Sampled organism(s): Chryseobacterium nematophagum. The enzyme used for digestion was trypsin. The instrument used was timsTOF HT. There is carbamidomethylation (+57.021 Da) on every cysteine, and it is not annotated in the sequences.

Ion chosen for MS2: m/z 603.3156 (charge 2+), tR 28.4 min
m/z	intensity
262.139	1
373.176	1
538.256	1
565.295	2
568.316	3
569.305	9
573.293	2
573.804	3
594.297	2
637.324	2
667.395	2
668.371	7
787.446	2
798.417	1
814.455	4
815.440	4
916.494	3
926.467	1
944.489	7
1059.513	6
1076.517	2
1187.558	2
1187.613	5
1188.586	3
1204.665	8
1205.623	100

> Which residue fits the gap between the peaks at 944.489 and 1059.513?
The residue matching the gap of 115.024 is asparagine (N) with deamidation, residue mass 115.027.

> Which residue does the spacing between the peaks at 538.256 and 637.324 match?
The spacing comes out at 99.068. That corresponds to valine (V), residue mass 99.068.

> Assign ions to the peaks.
262.139 → y2+
538.256 → y4+
637.324 → y5+
569.305 → b5+
668.371 → b6+
815.440 → b7+
944.489 → b8+
1059.513 → b9+
373.176 → y3-H2O+
798.417 → b7-NH3+
926.467 → b8-H2O+
787.446 → a7+
916.494 → a8+
594.297 → precursor-H2O++
1205.623 → precursor+

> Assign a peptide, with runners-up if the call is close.
RPTVN(deam)VFEN(deam)K [0.95]